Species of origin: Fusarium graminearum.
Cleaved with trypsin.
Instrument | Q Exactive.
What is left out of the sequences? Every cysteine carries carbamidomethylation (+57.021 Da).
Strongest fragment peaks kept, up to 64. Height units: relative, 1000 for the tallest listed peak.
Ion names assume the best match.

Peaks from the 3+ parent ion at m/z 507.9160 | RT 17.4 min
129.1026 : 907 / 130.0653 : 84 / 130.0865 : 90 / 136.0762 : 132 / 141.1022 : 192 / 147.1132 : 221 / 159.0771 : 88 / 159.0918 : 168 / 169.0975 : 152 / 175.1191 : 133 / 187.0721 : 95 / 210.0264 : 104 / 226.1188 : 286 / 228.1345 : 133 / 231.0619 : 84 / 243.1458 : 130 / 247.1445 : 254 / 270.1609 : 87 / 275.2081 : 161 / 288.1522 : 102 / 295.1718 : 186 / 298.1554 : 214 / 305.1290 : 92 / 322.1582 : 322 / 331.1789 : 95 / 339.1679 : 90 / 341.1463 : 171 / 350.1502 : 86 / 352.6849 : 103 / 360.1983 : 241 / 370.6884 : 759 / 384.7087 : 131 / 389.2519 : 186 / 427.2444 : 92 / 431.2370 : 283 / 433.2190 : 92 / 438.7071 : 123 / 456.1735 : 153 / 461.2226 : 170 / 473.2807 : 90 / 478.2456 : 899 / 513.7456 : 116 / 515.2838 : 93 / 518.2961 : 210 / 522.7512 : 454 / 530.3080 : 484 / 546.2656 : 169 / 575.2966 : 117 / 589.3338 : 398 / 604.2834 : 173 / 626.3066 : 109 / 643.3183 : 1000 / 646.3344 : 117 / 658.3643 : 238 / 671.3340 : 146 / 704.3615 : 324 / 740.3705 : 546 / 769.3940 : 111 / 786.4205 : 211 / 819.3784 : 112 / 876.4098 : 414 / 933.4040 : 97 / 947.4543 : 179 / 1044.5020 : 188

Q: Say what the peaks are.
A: 147.1132 y1 +K; 275.2081 y2 +K; 389.2519 y3 +N; 518.2961 y4 +E; 589.3338 y5 +A; 295.1718 y5++; 704.3615 y6 +D; 352.6849 y6++; 819.3784 y7 +D; 876.4098 y8 +G; 438.7071 y8++; 947.4543 y9 +A; 1044.5020 y10 +P; 522.7512 y10++; 604.2834 y11++ +Y; 478.2456 b3 +KWY; 575.2966 b4 +P; 288.1522 b4++; 646.3344 b5 +A; 933.4040 b8 +GDD; 129.1026 y1-H2O; 130.0865 y1-NH3; 513.7456 y10-H2O++; 298.1554 b2-NH3; 461.2226 b3-NH3; 226.1188 int. PAG; 341.1463 int. PAGD; 456.1735 int. PAGDD; 136.0762 immonium Y; 159.0918 immonium W

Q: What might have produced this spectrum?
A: KWYPAGDDAENKK - very high